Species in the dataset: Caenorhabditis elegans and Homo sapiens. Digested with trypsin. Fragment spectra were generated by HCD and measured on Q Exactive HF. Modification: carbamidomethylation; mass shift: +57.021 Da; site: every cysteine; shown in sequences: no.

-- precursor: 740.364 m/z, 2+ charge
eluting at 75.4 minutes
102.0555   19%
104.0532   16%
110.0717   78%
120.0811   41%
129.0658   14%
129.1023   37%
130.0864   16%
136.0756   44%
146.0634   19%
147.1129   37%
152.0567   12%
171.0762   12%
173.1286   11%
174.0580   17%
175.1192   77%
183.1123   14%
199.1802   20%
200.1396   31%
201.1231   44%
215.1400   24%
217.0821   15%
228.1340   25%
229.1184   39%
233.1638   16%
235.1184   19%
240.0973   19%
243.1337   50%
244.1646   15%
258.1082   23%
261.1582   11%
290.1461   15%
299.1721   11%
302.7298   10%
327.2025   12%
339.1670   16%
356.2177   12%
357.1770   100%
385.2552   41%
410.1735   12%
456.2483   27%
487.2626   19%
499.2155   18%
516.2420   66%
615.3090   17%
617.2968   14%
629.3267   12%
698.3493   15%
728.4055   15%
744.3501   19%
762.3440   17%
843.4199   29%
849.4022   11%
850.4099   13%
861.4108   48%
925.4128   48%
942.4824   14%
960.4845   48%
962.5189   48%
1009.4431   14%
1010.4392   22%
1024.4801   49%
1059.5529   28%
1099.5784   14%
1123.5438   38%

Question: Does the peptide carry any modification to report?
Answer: Yes, record oxidation on M7.

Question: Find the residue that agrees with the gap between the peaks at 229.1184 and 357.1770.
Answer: Gap: 128.0586 | Match: glutamine (Q) | Residue mass: 128.0586

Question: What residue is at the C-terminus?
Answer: Arginine, written R.

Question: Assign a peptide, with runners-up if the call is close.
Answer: VEQVVYM[+15.9949]VPEDR (confidence 0.99)

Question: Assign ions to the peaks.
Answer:
357.1770 → b3
175.1192 → y1
516.2420 → y4
1024.4801 → y8
960.4845 → y8-CH4SO
925.4128 → y7
861.4108 → y7-CH4SO
136.0756 → immonium Y
201.1231 → a2
229.1184 → b2
1123.5438 → y9
1059.5529 → y9-CH4SO
456.2483 → b4
102.0555 → immonium E
499.2155 → y4-NH3
762.3440 → y6
615.3090 → y5
104.0532 → immonium M
339.1670 → b3-H2O
290.1461 → y2
698.3493 → y6-CH4SO
617.2968 → y10-H2O^2+
327.2025 → int(QVV)
410.1735 → int(VYM[+15.9949])

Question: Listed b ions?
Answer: b2, b3 and b4.

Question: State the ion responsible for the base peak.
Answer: The ion b3 gives the peak at m/z 357.1770; it corresponds to the first 3 residues (VEQ), charge 1+.